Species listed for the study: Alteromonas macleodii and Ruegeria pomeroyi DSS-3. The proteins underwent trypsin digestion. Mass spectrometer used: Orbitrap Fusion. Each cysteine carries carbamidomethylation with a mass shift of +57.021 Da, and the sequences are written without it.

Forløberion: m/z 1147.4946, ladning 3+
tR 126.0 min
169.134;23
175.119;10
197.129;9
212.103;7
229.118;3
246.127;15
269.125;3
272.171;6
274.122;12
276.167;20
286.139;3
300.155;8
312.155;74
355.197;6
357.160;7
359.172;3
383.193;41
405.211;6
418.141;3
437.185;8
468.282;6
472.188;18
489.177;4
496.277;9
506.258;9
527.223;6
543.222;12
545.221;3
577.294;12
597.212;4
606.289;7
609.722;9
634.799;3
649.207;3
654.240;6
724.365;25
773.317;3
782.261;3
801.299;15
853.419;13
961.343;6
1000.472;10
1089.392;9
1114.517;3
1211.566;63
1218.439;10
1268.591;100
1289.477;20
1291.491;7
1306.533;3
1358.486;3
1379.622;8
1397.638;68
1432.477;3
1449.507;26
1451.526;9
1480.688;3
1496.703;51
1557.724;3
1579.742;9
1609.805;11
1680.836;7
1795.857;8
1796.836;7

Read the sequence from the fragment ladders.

The precursor m/z of 1147.4946 at charge 3+ translates to a neutral mass of 3439.462 Da.

The y series goes from the C-terminus, and its starting value is water plus a proton (19.018):
y1 175.119: +156.101 = R
y2 276.167: +101.048 = T
y3 405.211: +129.044 = E
y4 506.258: +101.047 = T
y5 577.294: +71.036 = A
y6 724.365: +147.071 = F
y7 853.419: +129.054 = E
y8 1000.472: +147.053 = F
y9 1114.517: +114.045 = N
y10 1211.566: +97.049 = P
y11 1268.591: +57.025 = G
y12 1397.638: +129.047 = E
y13 1496.703: +99.065 = V
y14 1609.805: +113.102 = L/I
y15 1680.836: +71.031 = A
y16 1795.857: +115.021 = D
The gap from the last y ion to the whole peptide (MH+) is 1644.61, which corresponds to a stretch of undetermined residues

Reading the b ions from the N-terminus, with a proton (1.007) as the start:
b2 274.122: +273.115 = tentatively C(+57.02) + L/I, or S + W, order unknown
b3 437.185: +163.063 = Y
b4 597.212: +160.027 = C(+57.02)
b5 654.240: +57.028 = G
b6 801.299: +147.059 = F
b7 961.343: +160.044 = C(+57.02)
b8 1089.392: +128.049 = Q
b9 1218.439: +129.047 = E
b10 1289.477: +71.038 = A
b11 1449.507: +160.030 = C(+57.02)

Joining the ladders at b 1449.507 and y 1795.857: 196.11 = tentatively P + V, order unknown

Sequence with mass gaps: [gap 273.115]YCGFCQEAC[gap 196.11]DALVEGPNFEFATETR. L stands for leucine or isoleucine, which have the same mass.

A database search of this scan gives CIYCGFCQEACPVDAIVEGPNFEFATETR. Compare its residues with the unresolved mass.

273.115: C[+57.0215]I, 273.115 by calculation
196.11: PV, 196.121 by calculation
Total: 3439.462 Da calculated, 3439.462 Da from the precursor.

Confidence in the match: very high, 99%
Peak assignments: 169.134 -> internal PV-CO; 175.119 -> y1+; 197.129 -> internal PV; 212.103 -> internal PN; 229.118 -> internal VE; 246.127 -> a2+; 269.125 -> internal GPN; 274.122 -> b2+; 276.167 -> y2+; 286.139 -> internal VDA; 300.155 -> internal DAI; 312.155 -> internal PVD; 357.160 -> internal CPV; 359.172 -> internal PNF; 383.193 -> internal PVDA; 405.211 -> y3+; 418.141 -> internal CQE; 437.185 -> b3+; 472.188 -> internal CPVD; 489.177 -> internal CQEA; 496.277 -> internal PVDAI; 506.258 -> y4+; 577.294 -> y5+; 597.212 -> b4+; 606.289 -> y10++; 634.799 -> y11++; 654.240 -> b5+; 724.365 -> y6+; 801.299 -> b6+; 853.419 -> y7+; 961.343 -> b7+; 1000.472 -> y8+; 1089.392 -> b8+; 1114.517 -> y9+; 1211.566 -> y10+; 1218.439 -> b9+; 1268.591 -> y11+; 1289.477 -> b10+; 1379.622 -> y12-H2O+; 1397.638 -> y12+; 1432.477 -> b11-NH3+; 1449.507 -> b11+; 1496.703 -> y13+; 1609.805 -> y14+; 1680.836 -> y15+; 1795.857 -> y16+